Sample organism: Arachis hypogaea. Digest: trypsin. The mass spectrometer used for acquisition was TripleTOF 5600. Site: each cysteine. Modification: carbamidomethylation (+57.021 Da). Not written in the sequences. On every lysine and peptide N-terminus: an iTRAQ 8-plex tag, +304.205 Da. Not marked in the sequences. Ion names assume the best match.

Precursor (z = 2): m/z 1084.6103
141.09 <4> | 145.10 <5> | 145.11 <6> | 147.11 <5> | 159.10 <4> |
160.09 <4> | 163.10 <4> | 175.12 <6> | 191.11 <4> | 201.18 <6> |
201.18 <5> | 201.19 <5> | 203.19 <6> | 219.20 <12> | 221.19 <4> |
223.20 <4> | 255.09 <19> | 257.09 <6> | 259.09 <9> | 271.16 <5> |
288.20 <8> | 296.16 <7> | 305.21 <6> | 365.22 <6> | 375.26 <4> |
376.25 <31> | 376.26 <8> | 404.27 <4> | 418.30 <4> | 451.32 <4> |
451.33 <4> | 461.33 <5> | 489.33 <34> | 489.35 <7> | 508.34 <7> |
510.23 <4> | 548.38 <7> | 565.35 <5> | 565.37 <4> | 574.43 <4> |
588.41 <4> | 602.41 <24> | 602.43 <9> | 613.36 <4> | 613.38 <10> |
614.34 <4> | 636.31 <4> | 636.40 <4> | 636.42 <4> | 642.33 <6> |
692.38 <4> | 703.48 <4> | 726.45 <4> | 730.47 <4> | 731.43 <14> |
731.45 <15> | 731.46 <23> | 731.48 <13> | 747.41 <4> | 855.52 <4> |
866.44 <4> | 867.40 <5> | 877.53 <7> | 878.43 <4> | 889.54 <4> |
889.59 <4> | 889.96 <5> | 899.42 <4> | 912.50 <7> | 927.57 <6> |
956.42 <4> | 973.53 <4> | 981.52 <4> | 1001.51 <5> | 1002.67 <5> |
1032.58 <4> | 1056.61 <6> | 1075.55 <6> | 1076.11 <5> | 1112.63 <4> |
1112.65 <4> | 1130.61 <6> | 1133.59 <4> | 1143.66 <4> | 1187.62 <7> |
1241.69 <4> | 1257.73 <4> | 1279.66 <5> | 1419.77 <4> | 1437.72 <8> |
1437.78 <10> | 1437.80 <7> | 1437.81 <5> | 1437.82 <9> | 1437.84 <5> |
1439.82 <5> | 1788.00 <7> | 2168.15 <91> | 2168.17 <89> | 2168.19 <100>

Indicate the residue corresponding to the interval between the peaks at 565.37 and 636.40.
Gap 71.03: alanine (A), residue mass 71.04.

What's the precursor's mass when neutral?
2167.206 Da; that is (m/z − 1.00728) times 2.

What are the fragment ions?
m/z 305.21: intact tag
m/z 376.25: b1
m/z 451.32: y1
m/z 461.33: a2
m/z 489.33: b2
m/z 508.34: y2
m/z 565.37: y3
m/z 602.41: b3
m/z 636.40: y4
m/z 731.46: b4
m/z 912.50: y6
m/z 927.57: b6
m/z 1056.61: b7
m/z 1076.11: precursor-NH3^2
m/z 1112.63: y8
m/z 1143.66: b8
m/z 1241.69: y9
m/z 1419.77: y11-H2O
m/z 1437.80: y11

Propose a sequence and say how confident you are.
#1 ALIEPVESLFEAGGK - 0.99

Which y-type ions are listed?
y1, y2, y3, y4, y6, y8, y9 and y11.

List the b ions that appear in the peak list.
b1, b2, b3, b4, b6, b7 and b8.

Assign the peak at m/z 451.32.
Peak at m/z 451.32, assigned y1: the last residue (K), charge 1+.